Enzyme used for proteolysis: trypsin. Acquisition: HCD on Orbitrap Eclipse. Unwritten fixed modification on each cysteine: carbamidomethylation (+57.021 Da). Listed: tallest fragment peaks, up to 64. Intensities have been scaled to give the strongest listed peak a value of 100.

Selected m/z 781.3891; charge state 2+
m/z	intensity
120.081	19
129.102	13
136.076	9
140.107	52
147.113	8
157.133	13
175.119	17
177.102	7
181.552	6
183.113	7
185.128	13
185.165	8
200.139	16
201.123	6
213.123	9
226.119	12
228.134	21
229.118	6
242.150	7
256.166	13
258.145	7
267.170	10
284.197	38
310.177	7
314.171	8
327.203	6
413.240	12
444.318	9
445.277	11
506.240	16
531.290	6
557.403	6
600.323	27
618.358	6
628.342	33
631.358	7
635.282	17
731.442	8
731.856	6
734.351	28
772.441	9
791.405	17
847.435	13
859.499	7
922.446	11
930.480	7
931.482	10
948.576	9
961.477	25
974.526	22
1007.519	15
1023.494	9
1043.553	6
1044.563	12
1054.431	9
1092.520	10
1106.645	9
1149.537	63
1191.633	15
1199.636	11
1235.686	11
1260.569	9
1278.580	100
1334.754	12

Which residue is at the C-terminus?
Arginine (R)

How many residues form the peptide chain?
Residue count: 13.

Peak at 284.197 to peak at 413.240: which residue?
Observed difference: 129.043. Matching residue: glutamate (E). Residue mass: 129.043.

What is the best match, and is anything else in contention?
VK[Propionyl]EGMNIVEAMER, probability 90%

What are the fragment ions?
y1 (175.119), y4 (506.240), y5 (635.282), y6 (734.351), y7 (847.435), y8 (961.477), y9 (1092.520), y10 (1149.537), y11 (1278.580), y12 2+ (731.856), b2 (284.197), b3 (413.240), y11-H2O (1260.569), b2-NH3 (267.170), int(NIV) (327.203)

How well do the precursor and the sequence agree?
Using the theoretical m/z of 781.3893, one obtains an error of -0.2 ppm.